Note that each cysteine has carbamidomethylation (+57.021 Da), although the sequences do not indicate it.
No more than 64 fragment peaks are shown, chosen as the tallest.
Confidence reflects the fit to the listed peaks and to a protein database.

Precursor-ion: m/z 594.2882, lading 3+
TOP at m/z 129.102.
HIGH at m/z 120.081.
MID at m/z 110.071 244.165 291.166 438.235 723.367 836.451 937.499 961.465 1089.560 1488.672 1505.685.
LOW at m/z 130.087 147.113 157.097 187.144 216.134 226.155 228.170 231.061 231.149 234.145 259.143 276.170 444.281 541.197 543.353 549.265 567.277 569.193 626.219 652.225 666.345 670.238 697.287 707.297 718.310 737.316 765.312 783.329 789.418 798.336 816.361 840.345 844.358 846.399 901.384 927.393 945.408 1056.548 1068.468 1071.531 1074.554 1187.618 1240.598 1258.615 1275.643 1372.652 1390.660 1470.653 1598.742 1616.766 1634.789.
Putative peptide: FKDDSNHTIGVEFGSK
Confidence: 99%
PTMs: none
Formula: C78H117N21O27
Error: -0.0 ppm
Backbone bonds with an ion: 13 of 15
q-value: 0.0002
Precursor neutral mass: 1779.843 Da
Stretches of unproven order: F1-K2, S5-N6
Fragment matches:
m/z 110.071: immonium H
m/z 120.081: immonium F
m/z 129.102: y1-H2O
m/z 130.087: y1-NH3
m/z 147.113: y1
m/z 157.097: int GV
m/z 216.134: y2-H2O
m/z 231.061: int DD
m/z 234.145: y2
m/z 259.143: b2-NH3
m/z 276.170: b2
m/z 291.166: y3
m/z 438.235: y4
m/z 549.265: y5-H2O
m/z 567.277: y5
m/z 666.345: y6
m/z 707.297: b6
m/z 723.367: y7
m/z 816.361: a7
m/z 836.451: y8
m/z 844.358: b7
m/z 927.393: b8-H2O
m/z 937.499: y9
m/z 945.408: b8
m/z 1056.548: y10-H2O
m/z 1074.554: y10
m/z 1258.615: y12-NH3
m/z 1275.643: y12
m/z 1372.652: y13-H2O
m/z 1390.660: y13
m/z 1505.685: y14
m/z 1616.766: y15-NH3

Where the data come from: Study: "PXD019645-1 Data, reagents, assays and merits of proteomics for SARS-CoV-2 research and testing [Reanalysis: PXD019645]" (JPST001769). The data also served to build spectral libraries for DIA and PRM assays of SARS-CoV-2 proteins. Peptides were generated by digestion with trypsin. What were the spectra measured on? Orbitrap Fusion Lumos.